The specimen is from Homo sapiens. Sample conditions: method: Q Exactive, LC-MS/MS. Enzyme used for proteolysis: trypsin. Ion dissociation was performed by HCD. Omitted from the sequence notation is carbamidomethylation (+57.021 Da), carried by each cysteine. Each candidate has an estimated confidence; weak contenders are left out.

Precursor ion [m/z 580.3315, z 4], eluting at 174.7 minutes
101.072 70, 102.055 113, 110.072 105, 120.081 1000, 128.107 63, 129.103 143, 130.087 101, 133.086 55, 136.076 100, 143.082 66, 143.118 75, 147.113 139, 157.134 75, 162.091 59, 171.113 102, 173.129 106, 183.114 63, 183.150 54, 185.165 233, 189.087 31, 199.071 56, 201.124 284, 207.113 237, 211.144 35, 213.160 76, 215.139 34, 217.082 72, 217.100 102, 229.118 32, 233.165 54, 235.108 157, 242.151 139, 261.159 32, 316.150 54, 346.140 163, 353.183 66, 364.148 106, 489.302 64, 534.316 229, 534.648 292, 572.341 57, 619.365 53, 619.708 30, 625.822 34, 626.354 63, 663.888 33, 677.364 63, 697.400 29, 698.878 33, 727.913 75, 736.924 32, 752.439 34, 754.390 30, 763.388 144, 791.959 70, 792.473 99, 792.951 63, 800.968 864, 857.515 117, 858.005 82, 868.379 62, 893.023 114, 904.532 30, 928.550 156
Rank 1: FSEVAALPGPRGLLGGVAHTLQK
Assignment confidence: 99%
Elemental formula: C105H172N30O29
Calculated monoisotopic mass: 2317.2906 Da
Error: +2.7 ppm
From protein: Perilipin-1 (PLIN1, O60240)
Order taken from the database: F1-S2, G9-V17, T20-Q22
Peak assignments: 120.081: immonium F | 800.968: y16++ | 534.648: y16+++ M+1 | 201.124: EV-CO internal | 207.113: a2 | 534.316: y16+++ | 346.140: b3-H2O | 235.108: b2 | 928.550: y19++ | 129.103: y1-H2O | 242.151: LQ internal | 147.113: y1 | 857.515: y17++ | 893.023: y18++ | 102.055: immonium E | 364.148: b3 | 110.072: immonium H | 171.113: VA internal | 217.100: b2-H2O | 130.087: y1-NH3 | 143.118: VA-CO internal | 217.082: SE internal | 101.072: immonium Q | 791.959: y16-H2O++ | 143.082: AA internal | 489.302: y4 | 626.354: y5 | 199.071: SE-H2O internal | 316.150: SEV internal | 183.150: LP-CO internal | 619.365: y19+++ | 211.144: LP internal | 215.139: TL internal | 752.439: y15++ | 229.118: EV internal | 189.087: SE-CO internal | 697.400: y6